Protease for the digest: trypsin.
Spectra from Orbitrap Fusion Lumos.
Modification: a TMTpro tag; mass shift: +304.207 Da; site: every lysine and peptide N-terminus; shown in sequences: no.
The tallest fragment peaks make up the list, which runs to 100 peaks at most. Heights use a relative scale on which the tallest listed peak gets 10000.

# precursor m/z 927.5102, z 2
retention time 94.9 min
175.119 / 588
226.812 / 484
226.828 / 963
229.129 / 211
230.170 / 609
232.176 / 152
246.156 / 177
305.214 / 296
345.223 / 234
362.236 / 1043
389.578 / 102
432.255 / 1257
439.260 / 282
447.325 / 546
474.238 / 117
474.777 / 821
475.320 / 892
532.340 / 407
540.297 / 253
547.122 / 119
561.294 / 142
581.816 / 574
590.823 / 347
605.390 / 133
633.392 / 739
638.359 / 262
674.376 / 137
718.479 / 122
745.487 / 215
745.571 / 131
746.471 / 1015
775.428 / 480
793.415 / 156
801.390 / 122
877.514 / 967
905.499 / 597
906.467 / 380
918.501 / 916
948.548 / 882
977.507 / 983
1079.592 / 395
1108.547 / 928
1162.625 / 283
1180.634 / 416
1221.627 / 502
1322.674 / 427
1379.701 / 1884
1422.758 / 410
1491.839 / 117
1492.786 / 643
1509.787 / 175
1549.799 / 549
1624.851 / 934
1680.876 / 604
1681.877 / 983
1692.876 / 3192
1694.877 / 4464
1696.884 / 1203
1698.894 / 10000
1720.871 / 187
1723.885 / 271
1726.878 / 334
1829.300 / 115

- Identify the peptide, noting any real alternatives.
  GLGTLMAMTLESVAR (prob. 99%)

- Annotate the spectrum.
  175.119 is y1, 246.156 is y2, 345.223 is y3, 432.255 is y4, 561.294 is y5, 674.376 is y6, 775.428 is y7, 906.467 is y8, 977.507 is y9, 1108.547 is y10, 1221.627 is y11, 1322.674 is y12, 1379.701 is y13, 1492.786 is y14, 362.236 is b1, 475.320 is b2, 532.340 is b3, 633.392 is b4, 746.471 is b5, 877.514 is b6, 948.548 is b7, 1079.592 is b8, 1180.634 is b9, 1422.758 is b11, 1509.787 is b12, 229.129 is y2-NH3, 1162.625 is b9-H2O, 447.325 is a2, 605.390 is a4, 718.479 is a5, 918.501 is p-H2O^2+, 305.214 is intact tag

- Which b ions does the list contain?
  b1, b2, b3, b4, b5, b6, b7, b8, b9, b11 and b12.